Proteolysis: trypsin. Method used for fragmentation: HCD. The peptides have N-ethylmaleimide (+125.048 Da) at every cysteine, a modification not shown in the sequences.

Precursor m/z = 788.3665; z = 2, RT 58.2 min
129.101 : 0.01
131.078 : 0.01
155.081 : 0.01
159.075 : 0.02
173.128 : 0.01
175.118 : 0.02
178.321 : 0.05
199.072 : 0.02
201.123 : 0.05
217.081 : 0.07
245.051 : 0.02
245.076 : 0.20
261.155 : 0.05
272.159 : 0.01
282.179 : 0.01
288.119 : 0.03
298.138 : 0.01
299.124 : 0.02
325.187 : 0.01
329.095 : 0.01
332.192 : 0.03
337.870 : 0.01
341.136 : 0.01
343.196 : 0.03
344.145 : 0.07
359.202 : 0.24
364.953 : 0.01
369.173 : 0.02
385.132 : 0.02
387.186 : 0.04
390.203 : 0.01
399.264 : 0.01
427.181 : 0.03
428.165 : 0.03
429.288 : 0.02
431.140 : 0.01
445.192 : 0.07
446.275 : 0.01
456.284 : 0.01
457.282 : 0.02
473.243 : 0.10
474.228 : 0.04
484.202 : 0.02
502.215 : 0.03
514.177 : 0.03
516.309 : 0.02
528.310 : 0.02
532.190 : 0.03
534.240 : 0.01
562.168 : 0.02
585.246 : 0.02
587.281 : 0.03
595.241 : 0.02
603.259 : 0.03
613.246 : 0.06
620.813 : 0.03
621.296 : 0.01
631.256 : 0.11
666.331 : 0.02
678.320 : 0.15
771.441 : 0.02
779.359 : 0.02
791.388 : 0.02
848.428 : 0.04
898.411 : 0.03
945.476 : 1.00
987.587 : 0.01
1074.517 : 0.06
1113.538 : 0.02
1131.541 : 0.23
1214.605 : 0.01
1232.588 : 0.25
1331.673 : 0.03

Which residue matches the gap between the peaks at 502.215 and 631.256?
A gap of 129.041 fits glutamate (E), residue mass 129.043.

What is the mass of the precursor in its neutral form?
Take the m/z, subtract 1.00728, multiply what remains by 2, and you get 1574.718 Da.

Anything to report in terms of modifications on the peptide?
Yes, as follows: deamidation on N1.

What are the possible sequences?
N[Deamidated]EVTGEPGIGFDPSR
Match confidence: confident

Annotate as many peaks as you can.
m/z 945.476: y9
m/z 1232.588: y12
m/z 359.202: y3
m/z 1131.541: y11
m/z 245.076: b2
m/z 678.320: y6
m/z 631.256: b6
m/z 473.243: y9++
m/z 445.192: b4
m/z 344.145: b3
m/z 217.081: a2
m/z 613.246: b6-H2O
m/z 1074.517: y10
m/z 201.123: internal-VT
m/z 848.428: y8
m/z 474.228: y4
m/z 387.186: internal-EVTG
m/z 587.281: internal-PGIGFD
m/z 502.215: b5
m/z 288.119: internal-TGE
m/z 603.259: a6
m/z 428.165: b4-NH3
m/z 898.411: b9
m/z 427.181: b4-H2O
m/z 666.331: y13++
m/z 779.359: parent-H2O++
m/z 484.202: b5-H2O
m/z 1113.538: y11-H2O
m/z 175.118: y1
m/z 159.075: internal-TG
m/z 173.128: internal-VT-CO
m/z 621.296: y5
m/z 325.187: internal-PGIG
m/z 155.081: internal-PG